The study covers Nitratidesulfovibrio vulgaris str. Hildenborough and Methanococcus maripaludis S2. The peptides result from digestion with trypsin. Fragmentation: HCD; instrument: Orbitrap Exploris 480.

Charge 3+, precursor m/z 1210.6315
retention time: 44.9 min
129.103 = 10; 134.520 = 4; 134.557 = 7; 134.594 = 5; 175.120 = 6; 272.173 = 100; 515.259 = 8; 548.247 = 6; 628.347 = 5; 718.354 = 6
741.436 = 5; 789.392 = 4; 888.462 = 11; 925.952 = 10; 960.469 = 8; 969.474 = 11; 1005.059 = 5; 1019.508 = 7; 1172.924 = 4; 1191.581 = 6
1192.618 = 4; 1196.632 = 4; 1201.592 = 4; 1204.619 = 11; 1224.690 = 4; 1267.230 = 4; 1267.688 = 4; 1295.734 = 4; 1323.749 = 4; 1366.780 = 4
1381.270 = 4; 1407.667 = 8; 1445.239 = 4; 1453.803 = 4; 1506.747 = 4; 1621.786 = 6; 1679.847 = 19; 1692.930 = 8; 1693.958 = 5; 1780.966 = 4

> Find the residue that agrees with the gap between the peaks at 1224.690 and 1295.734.
It works out to 71.044, which fits alanine (A) (residue mass 71.037).

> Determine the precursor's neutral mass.
M = (m/z − 1.00728) × 3 = 3628.873 Da.

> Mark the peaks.
175.120: y1, 272.173: y2, 515.259: y5, 628.347: y6, 741.436: y7, 1224.690: y11, 1295.734: y12, 1366.780: y13, 1453.803: y14, 1692.930: y17, 1005.059: y20^2+, 548.247: b4, 718.354: b6, 789.392: b7, 888.462: b8, 1019.508: b9, 1191.581: b11, 1407.667: b13, 1506.747: b14, 925.952: b17^2+, 969.474: b18^2+, 1445.239: b28^2+, 1679.847: b33^2+, 960.469: b18-18^2+, 1204.619: precursor-18^3+

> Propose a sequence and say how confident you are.
#1 ERFDAVAVMTATDVDKTSPAASAAQELLLLGADPR [0.99]

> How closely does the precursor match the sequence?
We calculate m/z 1210.6208, so the error is +8.8 ppm.

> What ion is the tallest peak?
The peak at m/z 272.173 is y2: the last 2 residues (PR), charge 1+.